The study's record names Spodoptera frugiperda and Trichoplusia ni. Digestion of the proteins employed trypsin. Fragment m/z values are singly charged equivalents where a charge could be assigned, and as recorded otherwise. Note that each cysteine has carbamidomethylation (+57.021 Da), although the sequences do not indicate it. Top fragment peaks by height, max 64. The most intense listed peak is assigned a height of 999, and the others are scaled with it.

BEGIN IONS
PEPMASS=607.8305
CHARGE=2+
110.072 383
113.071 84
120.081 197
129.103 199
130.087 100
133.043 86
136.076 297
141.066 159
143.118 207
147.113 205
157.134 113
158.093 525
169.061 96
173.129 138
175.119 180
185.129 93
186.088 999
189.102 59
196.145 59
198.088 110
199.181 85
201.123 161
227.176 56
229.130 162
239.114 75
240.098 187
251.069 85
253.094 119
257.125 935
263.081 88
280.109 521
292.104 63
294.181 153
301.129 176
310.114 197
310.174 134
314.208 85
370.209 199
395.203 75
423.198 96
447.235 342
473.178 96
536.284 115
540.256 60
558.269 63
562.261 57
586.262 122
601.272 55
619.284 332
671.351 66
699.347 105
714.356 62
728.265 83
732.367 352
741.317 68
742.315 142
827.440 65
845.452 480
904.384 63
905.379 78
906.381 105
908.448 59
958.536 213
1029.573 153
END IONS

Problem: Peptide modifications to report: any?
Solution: Negative.

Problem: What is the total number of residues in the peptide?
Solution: It contains 11 residues.

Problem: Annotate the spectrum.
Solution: 147.11 y1 +K, 310.17 y2 +Y, 447.24 y3 +H, 562.26 y4 +D, 619.28 y5 +G, 732.37 y6 +I, 845.45 y7 +L, 958.54 y8 +I, 1029.57 y9 +A, 186.09 b2 +NA, 257.13 b3 +A, 370.21 b4 +I, 129.10 y1-H2O, 130.09 y1-NH3, 601.27 y5-H2O, 714.36 y6-H2O, 827.44 y7-H2O, 169.06 b2-NH3, 239.11 b3-H2O, 240.10 b3-NH3, 158.09 a2, 229.13 a3, 157.13 int AI-CO, 185.13 int AI, 199.18 int IL-CO, 227.18 int IL, 253.09 int DH, 301.13 int HY, 310.11 int GDH, 423.20 int IGDH, 473.18 int GDHY, 110.07 immonium H, 136.08 immonium Y

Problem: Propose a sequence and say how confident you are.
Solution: NAAILIGDHYK
Confidence in the match: 0.99

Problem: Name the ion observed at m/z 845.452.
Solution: m/z 845.452, ion y7, the last 7 residues (LIGDHYK), charge 1+.

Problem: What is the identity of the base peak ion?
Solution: Assignment for m/z 186.088: b2, i.e. the first 2 residues (NA), charge 1+.